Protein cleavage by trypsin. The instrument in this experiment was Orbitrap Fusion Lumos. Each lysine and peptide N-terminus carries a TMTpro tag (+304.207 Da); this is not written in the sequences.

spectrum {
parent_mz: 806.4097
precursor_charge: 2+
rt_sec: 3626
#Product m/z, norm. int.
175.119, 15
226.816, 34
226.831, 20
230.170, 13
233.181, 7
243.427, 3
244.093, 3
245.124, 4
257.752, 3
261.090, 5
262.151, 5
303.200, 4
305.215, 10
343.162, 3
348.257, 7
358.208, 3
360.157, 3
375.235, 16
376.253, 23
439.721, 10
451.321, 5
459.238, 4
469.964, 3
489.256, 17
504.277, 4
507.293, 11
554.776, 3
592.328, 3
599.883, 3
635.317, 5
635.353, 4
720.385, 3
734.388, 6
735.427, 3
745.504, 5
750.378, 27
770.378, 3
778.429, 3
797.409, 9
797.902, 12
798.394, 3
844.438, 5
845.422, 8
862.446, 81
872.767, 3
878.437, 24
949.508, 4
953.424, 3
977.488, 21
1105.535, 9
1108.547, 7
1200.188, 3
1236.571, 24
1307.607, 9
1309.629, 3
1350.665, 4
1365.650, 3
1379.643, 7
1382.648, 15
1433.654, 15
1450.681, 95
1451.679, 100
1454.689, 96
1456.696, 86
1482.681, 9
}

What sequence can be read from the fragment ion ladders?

In neutral form, the 2+ precursor at m/z 806.4097 has a mass of 1610.805 Da.

y ions read from the C-terminal end; the starting point is water plus a proton (19.018):
y1 175.119: +156.101 = R
y2 262.151: +87.032 = S
y3 375.235: +113.084 = L/I
y4 504.277: +129.042 = E
y5 635.317: +131.040 = M
y6 734.388: +99.071 = V
y7 862.446: +128.058 = Q
y9 1105.535: +243.089 = a gap that could be D + Q, or E + N, or G + W
y10 1236.571: +131.036 = M
Whole peptide (MH+) minus the last y ion: 375.24 = A with the terminal +304.21

Stepping through the b ions from the N-terminus, beginning from a proton (1.007):
b1 376.253: +375.246 = A with the terminal +304.21
b2 507.293: +131.040 = M
b3 635.353: +128.060 = Q
b4 750.378: +115.025 = D
b5 878.437: +128.059 = Q
b7 1108.547: +230.110 = a gap that could be E + T, or M + V
b9 1350.665: +242.118 = a gap that could be E + L/I, or N + Q
Gap from the last b ion to MH+ - H2O: 243.14 = a gap that could be R + S

The spectrum matches AMQDQVMELSR, whose calculated mass is 1610.808 Da. The steps do not tell L from I, so the letters chosen there are not shown by the ladders.

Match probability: 0.99
Matched peaks:
175.12 → y1
262.15 → y2
375.24 → y3
504.28 → y4
635.32 → y5
734.39 → y6
862.45 → y7
1105.54 → y9
1236.57 → y10
376.25 → b1
507.29 → b2
635.35 → b3
750.38 → b4
878.44 → b5
1108.55 → b7
1350.67 → b9
245.12 → y2-NH3
358.21 → y3-NH3
844.44 → y7-H2O
845.42 → y7-NH3
348.26 → a1
797.41 → prec-H2O++
797.90 → prec-NH3++
343.16 → internal DQV
360.16 → internal VME
305.22 → tag ion